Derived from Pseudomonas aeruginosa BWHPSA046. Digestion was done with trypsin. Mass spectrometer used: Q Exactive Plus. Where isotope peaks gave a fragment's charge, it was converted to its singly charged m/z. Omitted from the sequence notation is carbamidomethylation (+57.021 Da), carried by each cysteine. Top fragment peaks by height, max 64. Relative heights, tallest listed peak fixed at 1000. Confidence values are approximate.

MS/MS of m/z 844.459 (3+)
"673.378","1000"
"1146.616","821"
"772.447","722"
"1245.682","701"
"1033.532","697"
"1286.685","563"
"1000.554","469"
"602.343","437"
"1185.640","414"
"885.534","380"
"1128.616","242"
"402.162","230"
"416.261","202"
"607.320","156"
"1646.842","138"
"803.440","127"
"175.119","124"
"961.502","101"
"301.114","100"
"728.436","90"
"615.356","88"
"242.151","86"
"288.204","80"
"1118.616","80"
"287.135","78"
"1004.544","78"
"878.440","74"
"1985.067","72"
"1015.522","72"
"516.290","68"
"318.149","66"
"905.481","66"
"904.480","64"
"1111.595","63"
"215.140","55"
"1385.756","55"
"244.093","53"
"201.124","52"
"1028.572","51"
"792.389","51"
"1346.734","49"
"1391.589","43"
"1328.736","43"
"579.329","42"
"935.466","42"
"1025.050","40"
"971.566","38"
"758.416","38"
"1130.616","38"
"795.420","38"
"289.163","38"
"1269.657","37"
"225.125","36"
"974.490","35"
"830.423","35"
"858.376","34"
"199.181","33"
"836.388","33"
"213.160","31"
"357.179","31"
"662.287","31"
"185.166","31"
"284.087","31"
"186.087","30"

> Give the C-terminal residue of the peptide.
Arginine, R.

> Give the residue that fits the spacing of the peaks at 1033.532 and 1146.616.
Delta = 113.084; match: leucine or isoleucine (L/I) (residue mass 113.084).

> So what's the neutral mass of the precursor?
The value is 2530.355 Da, the product of (m/z − 1.00728) and 3.

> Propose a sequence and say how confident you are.
#1 LQVEHPVTELVTGQDLVAWQIR (0.99)

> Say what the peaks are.
175.119 y1; 185.166 int LV-CO; 186.087 int GQ; 201.124 int VT; 213.160 int LV; 225.125 b2-NH3; 242.151 b2; 244.093 int QD; 287.135 int TGQ; 288.204 y2; 301.114 int GQD; 357.179 int QVE; 402.162 int TGQD; 416.261 y3; 579.329 a5; 602.343 y4; 607.320 b5; 673.378 y5; 772.447 y6; 803.440 b7; 885.534 y7; 1000.554 y8; 1015.522 b9-H2O; 1033.532 b9; 1111.595 y9-NH3; 1118.616 a10; 1128.616 y9; 1146.616 b10; 1185.640 y10; 1245.682 b11; 1269.657 y11-NH3; 1286.685 y11; 1346.734 b12; 1385.756 y12; 1646.842 b15

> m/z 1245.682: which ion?
The m/z 1245.682 peak is b11, meaning the first 11 residues (LQVEHPVTELV), charge 1+.

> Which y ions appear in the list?
y1, y2, y3, y4, y5, y6, y7, y8, y9, y10, y11 and y12.

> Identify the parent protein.
Biotin carboxylase (GNQ20_03490, A0A6A9JVH8), residues 295 to 316; the same sequence is also encoded elsewhere (other genes: 8).